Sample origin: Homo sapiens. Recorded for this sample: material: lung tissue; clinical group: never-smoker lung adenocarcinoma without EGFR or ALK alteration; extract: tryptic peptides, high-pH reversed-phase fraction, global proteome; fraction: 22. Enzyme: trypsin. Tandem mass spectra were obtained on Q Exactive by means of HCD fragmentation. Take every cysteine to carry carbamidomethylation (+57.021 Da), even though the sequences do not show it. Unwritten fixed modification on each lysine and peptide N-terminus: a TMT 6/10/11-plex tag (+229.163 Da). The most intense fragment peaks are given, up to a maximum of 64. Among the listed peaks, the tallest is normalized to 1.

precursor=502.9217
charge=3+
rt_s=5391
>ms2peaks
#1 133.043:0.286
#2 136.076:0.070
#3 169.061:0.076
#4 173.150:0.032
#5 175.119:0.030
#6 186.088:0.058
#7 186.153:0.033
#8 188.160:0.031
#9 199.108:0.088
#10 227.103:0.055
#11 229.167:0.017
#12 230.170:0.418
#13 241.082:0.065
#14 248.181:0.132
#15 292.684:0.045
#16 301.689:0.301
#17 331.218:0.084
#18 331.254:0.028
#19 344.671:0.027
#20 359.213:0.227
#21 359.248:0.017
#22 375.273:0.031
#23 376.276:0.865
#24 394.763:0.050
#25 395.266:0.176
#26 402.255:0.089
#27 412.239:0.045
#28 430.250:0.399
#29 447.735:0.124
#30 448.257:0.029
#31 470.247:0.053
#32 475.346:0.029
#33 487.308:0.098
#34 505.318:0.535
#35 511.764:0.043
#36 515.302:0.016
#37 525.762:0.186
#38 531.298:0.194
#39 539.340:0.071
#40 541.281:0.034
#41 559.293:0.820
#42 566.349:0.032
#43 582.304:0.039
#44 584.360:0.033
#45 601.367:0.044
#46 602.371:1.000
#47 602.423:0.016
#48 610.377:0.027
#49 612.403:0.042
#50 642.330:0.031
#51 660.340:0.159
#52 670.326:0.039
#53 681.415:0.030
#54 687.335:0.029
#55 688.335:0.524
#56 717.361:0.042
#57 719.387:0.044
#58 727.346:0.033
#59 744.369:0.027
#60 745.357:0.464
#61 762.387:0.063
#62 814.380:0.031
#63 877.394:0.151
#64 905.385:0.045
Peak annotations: 133.043 Imm-C(cam), 199.108 internal PE-CO, 227.103 internal PE, 230.170 tag ion, 292.684 y3-H2O^2, 301.689 y3^2, 331.218 a1, 359.213 b1, 359.248 y1-NH3, 376.276 y1, 402.255 a2, 412.239 b2-H2O, 430.250 b2, 487.308 y2-H2O, 505.318 y2, 531.298 a3, 541.281 b3-H2O, 559.293 b3, 584.360 y3-H2O, 602.371 y3, 660.340 a4, 670.326 b4-H2O, 688.335 b4, 717.361 a5, 727.346 b5-H2O, 745.357 b5, 877.394 a6, 905.385 b6
ID: EAEEGCPEK (confidence 99%)
PTMs: only the fixed ones
Chemical formula: C57[13C]8H105N13[15N]2O23S
Calculated monoisotopic mass: 1505.7438 Da
Matched intensity: 79%
Bonds covered: 8 of 8
Source protein: 17S U2 SnRNP complex component HTATSF1 (HTATSF1, O43719)
Location: 457-465
Species: Homo sapiens
Measured neutral mass: 1505.743 Da